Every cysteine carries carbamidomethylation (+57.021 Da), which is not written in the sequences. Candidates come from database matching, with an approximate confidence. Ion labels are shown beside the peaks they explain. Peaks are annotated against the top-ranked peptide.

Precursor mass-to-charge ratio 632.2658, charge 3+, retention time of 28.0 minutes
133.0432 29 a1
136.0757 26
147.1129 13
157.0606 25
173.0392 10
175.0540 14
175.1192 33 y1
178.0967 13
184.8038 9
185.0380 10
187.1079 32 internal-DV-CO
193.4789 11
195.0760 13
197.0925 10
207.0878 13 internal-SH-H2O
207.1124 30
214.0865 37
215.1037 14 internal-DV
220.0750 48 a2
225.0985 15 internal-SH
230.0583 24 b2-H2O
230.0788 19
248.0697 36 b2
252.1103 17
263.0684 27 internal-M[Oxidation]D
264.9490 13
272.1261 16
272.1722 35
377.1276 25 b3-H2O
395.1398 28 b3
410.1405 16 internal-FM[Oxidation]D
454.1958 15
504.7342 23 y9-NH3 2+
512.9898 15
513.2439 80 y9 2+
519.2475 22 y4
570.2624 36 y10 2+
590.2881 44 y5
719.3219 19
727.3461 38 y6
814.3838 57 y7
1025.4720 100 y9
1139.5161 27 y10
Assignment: CSFM[Oxidation]DVNPNSHAEQSR
Confidence: 0.99
Alternatives: none
PTMs: oxidation on M4
Molecular formula: C75H115N25O29S2
Calculated mass: 1893.7734 Da
Precursor error: +1.1 ppm
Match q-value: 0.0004
Neutral mass: 1893.776 Da
Order not fixed by the main ion series: C1-S2, M4-V6, P8-N9, E13-S15

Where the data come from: The biological source of the sample is Mus musculus. Digestion enzyme: trypsin. The fragmentation method was HCD, and the measurements were made on Q Exactive.